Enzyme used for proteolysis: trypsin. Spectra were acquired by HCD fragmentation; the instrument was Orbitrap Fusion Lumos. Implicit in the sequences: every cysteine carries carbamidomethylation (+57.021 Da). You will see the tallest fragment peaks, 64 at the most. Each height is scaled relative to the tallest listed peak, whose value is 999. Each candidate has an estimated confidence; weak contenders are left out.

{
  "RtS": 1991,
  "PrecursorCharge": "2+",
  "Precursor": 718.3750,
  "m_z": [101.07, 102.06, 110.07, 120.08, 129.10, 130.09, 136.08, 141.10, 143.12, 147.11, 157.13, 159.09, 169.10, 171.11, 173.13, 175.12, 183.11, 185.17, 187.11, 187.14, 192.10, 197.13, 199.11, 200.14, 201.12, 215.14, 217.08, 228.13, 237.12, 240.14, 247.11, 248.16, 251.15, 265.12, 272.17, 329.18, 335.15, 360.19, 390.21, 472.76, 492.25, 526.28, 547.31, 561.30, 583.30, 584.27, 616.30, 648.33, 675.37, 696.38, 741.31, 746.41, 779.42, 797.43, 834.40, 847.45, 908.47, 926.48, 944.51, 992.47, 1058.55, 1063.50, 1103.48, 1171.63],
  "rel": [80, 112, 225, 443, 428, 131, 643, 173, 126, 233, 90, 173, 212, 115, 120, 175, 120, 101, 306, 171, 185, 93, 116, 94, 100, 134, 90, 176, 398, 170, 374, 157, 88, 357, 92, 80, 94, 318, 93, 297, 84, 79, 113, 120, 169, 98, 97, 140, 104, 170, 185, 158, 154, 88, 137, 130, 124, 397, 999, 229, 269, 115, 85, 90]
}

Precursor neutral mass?
1434.735 Da, found by subtracting 1.00728 from the m/z and multiplying the difference by 2.

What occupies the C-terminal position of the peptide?
Lysine, K.

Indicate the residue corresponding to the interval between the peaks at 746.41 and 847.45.
Delta = 101.04; match: threonine (T) (residue mass 101.05).

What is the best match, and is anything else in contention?
YTLNPTAQADLTK
Conf.: firm
Not ruled out: nothing close

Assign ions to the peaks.
y1 = 147.11; y2 = 248.16; y5 = 547.31; y6 = 675.37; y7 = 746.41; y8 = 847.45; y9 = 944.51; y9(2+) = 472.76; y10 = 1058.55; y11 = 1171.63; b2 = 265.12; b4 = 492.25; y1-H2O = 129.10; y1-NH3 = 130.09; y6-H2O(2+) = 329.18; b2-H2O = 247.11; b3-H2O = 360.19; a2 = 237.12; int. PT-CO = 171.11; int. TL-CO = 187.14; int. TL-H2O = 197.13; int. PT = 199.11; int. LN-CO = 200.14; int. TL = 215.14; int. LN = 228.13; int. PTAQAD = 584.27; Q immonium = 101.07; Y immonium = 136.08

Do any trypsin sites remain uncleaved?
None.

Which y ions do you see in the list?
y1, y2, y5, y6, y7, y8, y9, y10 and y11.